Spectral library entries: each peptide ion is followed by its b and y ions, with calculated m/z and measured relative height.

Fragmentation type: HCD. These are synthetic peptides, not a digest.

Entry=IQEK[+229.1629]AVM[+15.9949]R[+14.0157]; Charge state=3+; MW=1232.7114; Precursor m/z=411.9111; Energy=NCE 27
189.1346=4.0 (y_1+)
242.1499=16.0 (b_2+)
253.6414=2.0 (y_4++)
336.1700=5.0 (y_2+)
364.7289=5.0 (b_4++)
371.1925=2.0 (b_3+)
432.2704=17.0 (y_5++)
435.2384=6.0 (y_3+)
496.7917=100.0 (y_6++)
506.2755=10.0 (y_4+)
560.8209=54.0 (y_7++)
//

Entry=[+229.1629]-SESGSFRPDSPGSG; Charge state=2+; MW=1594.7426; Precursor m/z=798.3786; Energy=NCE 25
317.1456=7.0 (y_4+)
317.2022=3.0 (b_1+)
404.1776=8.0 (y_5+)
446.2448=6.0 (b_2+)
490.7536=4.0 (b_7++)
533.2769=2.0 (b_3+)
596.7935=100.0 (b_9++)
616.2573=5.0 (y_7+)
640.3094=16.0 (b_10++)
677.3303=1.0 (b_5+)
717.3466=2.0 (b_12++)
760.8625=5.0 (b_13++)
772.3584=1.0 (y_8+)
824.3987=1.0 (b_6+)
980.4999=2.0 (b_7+)
1150.5123=3.0 (y_12+)
1192.5796=3.0 (b_9+)
1279.6116=2.0 (b_10+)
//

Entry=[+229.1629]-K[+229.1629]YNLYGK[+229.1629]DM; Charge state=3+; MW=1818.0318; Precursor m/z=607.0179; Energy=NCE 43
150.0583=2.0 (y_1+)
265.0853=2.0 (y_2+)
294.2177=22.0 (b_1++)
375.7494=17.0 (b_2++)
432.7708=100.0 (b_3++)
489.3128=19.0 (b_4++)
570.8445=7.0 (b_5++)
587.4281=17.0 (b_1+)
599.3552=6.0 (b_6++)
622.3431=6.0 (y_3+)
679.3646=34.0 (y_4+)
750.4915=3.0 (b_2+)
842.4280=23.0 (y_5+)
864.5344=18.0 (b_3+)
955.5120=9.0 (y_6+)
977.6184=5.0 (b_4+)
1069.5549=4.0 (y_7+)
1140.6818=2.0 (b_5+)
1197.7032=2.0 (b_6+)
1232.6183=5.0 (y_8+)
//

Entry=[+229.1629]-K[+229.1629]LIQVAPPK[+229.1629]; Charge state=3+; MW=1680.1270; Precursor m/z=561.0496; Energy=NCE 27
285.6943=20.0 (y_3++)
407.3018=20.0 (b_3++)
471.3311=20.0 (b_4++)
520.8652=30.0 (b_5++)
556.3838=100.0 (b_6++)
570.3813=40.0 (y_3+)
641.4184=10.0 (y_4+)
//

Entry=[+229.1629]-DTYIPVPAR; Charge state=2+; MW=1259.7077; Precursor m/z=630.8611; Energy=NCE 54
175.1190=81.0 (y_1+)
246.1561=4.0 (y_2+)
343.2088=25.0 (y_3+)
345.1971=77.0 (b_1+)
442.2773=2.0 (y_4+)
446.2448=100.0 (b_2+)
539.3300=13.0 (y_5+)
609.3082=79.0 (b_3+)
722.3922=14.0 (b_4+)
916.5251=2.0 (y_8+)
//

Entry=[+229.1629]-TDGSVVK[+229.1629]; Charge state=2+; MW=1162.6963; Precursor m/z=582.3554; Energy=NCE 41
331.2179=29.0 (b_1+)
376.2757=100.0 (y_1+)
446.2448=80.0 (b_2+)
475.3441=56.0 (y_2+)
503.2663=15.0 (b_3+)
574.4125=20.0 (y_3+)
590.2983=61.0 (b_4+)
689.3668=60.0 (b_5+)
718.4661=65.0 (y_5+)
788.4351=41.0 (b_6+)
833.4930=25.0 (y_6+)
//

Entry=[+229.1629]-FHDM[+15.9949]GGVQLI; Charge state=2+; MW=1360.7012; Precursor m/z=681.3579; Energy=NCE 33
132.1019=6.0 (y_1+)
245.1860=8.0 (y_2+)
373.2445=2.0 (y_3+)
377.2386=2.0 (b_1+)
417.1943=9.0 (b_5++)
445.7050=62.0 (b_6++)
495.2393=59.0 (b_7++)
514.2975=6.0 (b_2+)
559.2686=100.0 (b_8++)
615.8105=10.0 (b_9++)
629.3245=9.0 (b_3+)
776.3599=3.0 (b_4+)
833.3813=2.0 (b_5+)
890.4028=8.0 (b_6+)
989.4712=22.0 (b_7+)
1117.5298=8.0 (b_8+)
//

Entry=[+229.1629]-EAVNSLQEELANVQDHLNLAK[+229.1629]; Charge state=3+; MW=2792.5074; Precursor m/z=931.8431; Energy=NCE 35
224.1601=1.0 (y_2++)
359.2128=21.0 (b_1+)
376.2757=58.0 (y_1+)
430.2499=26.0 (b_2+)
447.3128=63.0 (y_2+)
462.7950=19.0 (y_6++)
520.3085=6.0 (y_7++)
529.3184=36.0 (b_3+)
560.3969=40.0 (y_3+)
584.3378=8.0 (y_8++)
633.8720=9.0 (y_9++)
643.3613=35.0 (b_4+)
674.4398=100.0 (y_4+)
690.8935=10.0 (y_10++)
726.4120=9.0 (y_11++)
730.3933=57.0 (b_5+)
782.9540=7.0 (y_12++)
787.5239=68.0 (y_5+)
843.4774=79.0 (b_6+)
847.4753=4.0 (y_13++)
911.9966=3.0 (y_14++)
924.5828=42.0 (y_6+)
971.5359=50.0 (b_7+)
976.0259=2.0 (y_15++)
1004.0027=10.0 (b_16++)
1032.5680=4.0 (y_16++)
1039.6097=34.0 (y_7+)
1060.5447=8.0 (b_17++)
1100.5785=29.0 (b_8+)
1117.5662=11.0 (b_18++)
1133.1055=2.0 (y_18++)
1167.6683=30.0 (y_8+)
1174.1082=5.0 (b_19++)
1209.6267=5.0 (b_20++)
1229.6211=56.0 (b_9+)
1266.7367=13.0 (y_9+)
1342.7052=23.0 (b_10+)
1380.7797=16.0 (y_10+)
1413.7423=22.0 (b_11+)
1451.8168=11.0 (y_11+)
1527.7853=14.0 (b_12+)
1564.9009=3.0 (y_12+)
1626.8536=7.0 (b_13+)
1754.9122=2.0 (b_14+)
1822.9861=2.0 (y_14+)
1869.9392=7.0 (b_15+)
//

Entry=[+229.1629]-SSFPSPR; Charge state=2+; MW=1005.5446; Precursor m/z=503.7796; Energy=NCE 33
175.1190=38.5 (y_1+)
272.1717=20.8 (y_2+)
317.2022=17.7 (b_1+)
404.2343=20.8 (b_2+)
456.2565=20.8 (y_4+)
551.3027=86.5 (b_3+)
603.3250=7.3 (y_5+)
648.3555=7.3 (b_4+)
690.3569=15.6 (y_6+)
735.3875=100.0 (b_5+)
//

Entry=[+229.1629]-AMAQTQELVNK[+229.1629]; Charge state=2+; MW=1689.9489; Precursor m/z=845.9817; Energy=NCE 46
301.2073=100.0 (b_1+)
376.2757=27.0 (y_1+)
432.2478=91.0 (b_2+)
490.3187=36.0 (y_2+)
503.2849=59.0 (b_3+)
589.3871=16.0 (y_3+)
631.3435=55.0 (b_4+)
702.4711=9.0 (y_4+)
732.3912=23.0 (b_5+)
831.5137=4.0 (y_5+)
860.4498=21.0 (b_6+)
959.5723=2.0 (y_6+)
989.4924=29.0 (b_7+)
1060.6200=2.0 (y_7+)
1102.5764=6.0 (b_8+)
//

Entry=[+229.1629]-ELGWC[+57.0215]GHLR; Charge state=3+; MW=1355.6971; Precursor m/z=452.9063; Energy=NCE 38
175.1190=29.0 (y_1+)
213.1346=12.0 (y_3++)
241.6453=5.0 (y_4++)
288.2030=20.0 (y_2+)
321.6606=9.0 (y_5++)
359.2128=43.0 (b_1+)
425.2619=13.0 (y_3+)
472.2969=32.0 (b_2+)
482.2834=57.0 (y_4+)
529.3184=100.0 (b_3+)
642.3140=44.0 (y_5+)
715.3976=9.0 (b_4+)
828.3934=2.0 (y_6+)
875.4283=1.0 (b_5+)
885.4148=3.0 (y_7+)
932.4498=2.0 (b_6+)
//

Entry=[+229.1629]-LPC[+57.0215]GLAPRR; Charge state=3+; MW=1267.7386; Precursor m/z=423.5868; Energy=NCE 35
175.1190=50.0 (y_1+)
214.6400=15.0 (y_3++)
250.1586=11.0 (y_4++)
306.7007=5.0 (y_5++)
331.2201=1.0 (y_2+)
335.2114=7.0 (y_6++)
343.2543=72.0 (b_1+)
415.2267=7.0 (y_7++)
428.2728=24.0 (y_3+)
463.7531=100.0 (y_8++)
499.3099=11.0 (y_4+)
547.8207=7.0 (b_8++)
600.3377=6.0 (b_3+)
657.3591=40.0 (b_4+)
669.4155=4.0 (y_6+)
770.4432=9.0 (b_5+)
829.4461=2.0 (y_7+)
841.4803=2.0 (b_6+)
926.4989=2.0 (y_8+)
//

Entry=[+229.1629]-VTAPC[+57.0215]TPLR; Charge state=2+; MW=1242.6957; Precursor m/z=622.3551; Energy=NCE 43
175.1190=90.0 (y_1+)
329.2386=46.0 (b_1+)
385.2558=27.0 (y_3+)
430.2863=52.0 (b_2+)
486.3035=7.0 (y_4+)
501.3234=100.0 (b_3+)
598.3762=4.0 (b_4+)
743.3868=26.0 (y_6+)
758.4068=18.0 (b_5+)
814.4240=16.0 (y_7+)
859.4545=12.0 (b_6+)
915.4717=32.0 (y_8+)
//

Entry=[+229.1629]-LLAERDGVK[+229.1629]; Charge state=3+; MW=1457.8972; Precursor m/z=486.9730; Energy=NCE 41
343.2543=46.0 (b_1+)
376.2757=96.0 (y_1+)
402.2505=100.0 (y_5++)
406.7632=4.0 (b_5++)
456.3383=39.0 (b_2+)
464.2767=15.0 (b_6++)
466.7718=3.0 (y_6++)
475.3441=9.0 (y_2+)
492.7874=5.0 (b_7++)
502.2903=8.0 (y_7++)
527.3754=32.0 (b_3+)
532.3656=37.0 (y_3+)
542.3217=5.0 (b_8++)
558.8323=13.0 (y_8++)
647.3926=24.0 (y_4+)
656.4180=18.0 (b_4+)
//